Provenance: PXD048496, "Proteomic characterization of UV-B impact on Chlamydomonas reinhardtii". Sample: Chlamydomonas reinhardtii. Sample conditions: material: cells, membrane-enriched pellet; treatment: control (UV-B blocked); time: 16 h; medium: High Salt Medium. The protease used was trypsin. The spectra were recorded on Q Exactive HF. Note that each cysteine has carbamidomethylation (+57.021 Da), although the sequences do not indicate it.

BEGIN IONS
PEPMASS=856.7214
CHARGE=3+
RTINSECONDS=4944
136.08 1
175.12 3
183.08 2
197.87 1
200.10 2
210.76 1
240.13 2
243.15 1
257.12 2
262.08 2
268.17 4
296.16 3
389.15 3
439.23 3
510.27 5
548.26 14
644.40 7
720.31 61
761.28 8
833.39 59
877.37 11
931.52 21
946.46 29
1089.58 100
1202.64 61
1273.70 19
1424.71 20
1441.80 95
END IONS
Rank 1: NSAGTEM(+15.99)AVTCEVQQLLGDNCVR
Confidence: 90%
Alternative assignments: none found
Formula: C101H170N32O40S3; Error: +0.4 ppm; Bond coverage: 5 of 22; Organism: Chlamydomonas reinhardtii; Residues the ladder does not order: N1-V9, T10-L16, G18-D19, N20-V22
Peak labels: y1 at 175.12 | y4 at 548.26 | y6 at 720.31 | b8-NH3 at 761.28 | y7 at 833.39 | b9 at 877.37